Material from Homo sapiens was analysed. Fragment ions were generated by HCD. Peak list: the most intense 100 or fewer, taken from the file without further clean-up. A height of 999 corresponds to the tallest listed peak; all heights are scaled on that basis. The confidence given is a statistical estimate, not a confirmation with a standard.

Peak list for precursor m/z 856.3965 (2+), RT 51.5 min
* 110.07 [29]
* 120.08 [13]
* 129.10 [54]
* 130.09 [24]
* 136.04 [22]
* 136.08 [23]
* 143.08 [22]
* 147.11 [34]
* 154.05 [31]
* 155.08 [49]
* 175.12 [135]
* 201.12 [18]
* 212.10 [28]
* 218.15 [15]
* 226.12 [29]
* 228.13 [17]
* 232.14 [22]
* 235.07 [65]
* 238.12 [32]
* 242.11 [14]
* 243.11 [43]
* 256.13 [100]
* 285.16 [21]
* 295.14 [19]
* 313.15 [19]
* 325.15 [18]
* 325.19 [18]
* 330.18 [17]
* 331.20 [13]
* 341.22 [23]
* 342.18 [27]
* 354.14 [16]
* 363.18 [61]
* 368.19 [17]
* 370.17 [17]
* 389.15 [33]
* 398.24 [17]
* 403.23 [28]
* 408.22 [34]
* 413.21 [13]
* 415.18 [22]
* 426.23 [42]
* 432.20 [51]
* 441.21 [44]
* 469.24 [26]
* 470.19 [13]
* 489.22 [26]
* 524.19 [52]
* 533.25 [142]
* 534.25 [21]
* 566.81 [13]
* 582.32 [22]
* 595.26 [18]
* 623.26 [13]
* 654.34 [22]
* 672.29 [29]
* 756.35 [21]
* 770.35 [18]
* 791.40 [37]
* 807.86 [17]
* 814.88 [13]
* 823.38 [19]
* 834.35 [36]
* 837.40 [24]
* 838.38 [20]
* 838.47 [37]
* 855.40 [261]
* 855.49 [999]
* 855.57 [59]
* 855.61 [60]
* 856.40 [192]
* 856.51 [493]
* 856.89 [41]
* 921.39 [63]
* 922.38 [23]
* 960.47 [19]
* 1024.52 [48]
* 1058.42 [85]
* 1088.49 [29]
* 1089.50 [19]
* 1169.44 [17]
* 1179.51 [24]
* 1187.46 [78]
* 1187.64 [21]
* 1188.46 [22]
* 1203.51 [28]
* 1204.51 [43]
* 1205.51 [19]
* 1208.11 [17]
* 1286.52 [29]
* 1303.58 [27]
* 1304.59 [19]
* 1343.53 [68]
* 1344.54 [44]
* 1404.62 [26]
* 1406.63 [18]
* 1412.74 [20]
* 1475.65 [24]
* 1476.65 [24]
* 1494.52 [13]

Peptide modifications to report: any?
Affirmative: carbamidomethylation on C14.

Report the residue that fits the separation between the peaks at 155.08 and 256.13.
The two peaks differ by 101.05; this matches threonine (T), residue mass 101.05.

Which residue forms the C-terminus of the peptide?
Arginine, R.

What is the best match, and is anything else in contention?
PGTLGVEHSWDTPC[Carbamidomethyl]R
Est. probability: 99%

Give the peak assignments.
y_1 = 175.12, y_3 = 432.20, y_4 = 533.25, y_6 = 834.35, y_7 = 921.39, y_11++ = 672.29, y_14++ = 807.86, b_2 = 155.08, b_3 = 256.13, b_5 = 426.23, b_7 = 654.34, b_8 = 791.40, y_3-NH3 = 415.18, y_13-H2O++ = 770.35, b_3-H2O = 238.12, b_5-H2O = 408.22, a_3 = 228.13, a_5 = 398.24, prec++ = 856.40, internal EHS = 354.14, internal SWD = 389.15, Imm-H = 110.07

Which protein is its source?
Olfactomedin-like protein 1 (OLFML1, Q6UWY5), residues 299 to 313.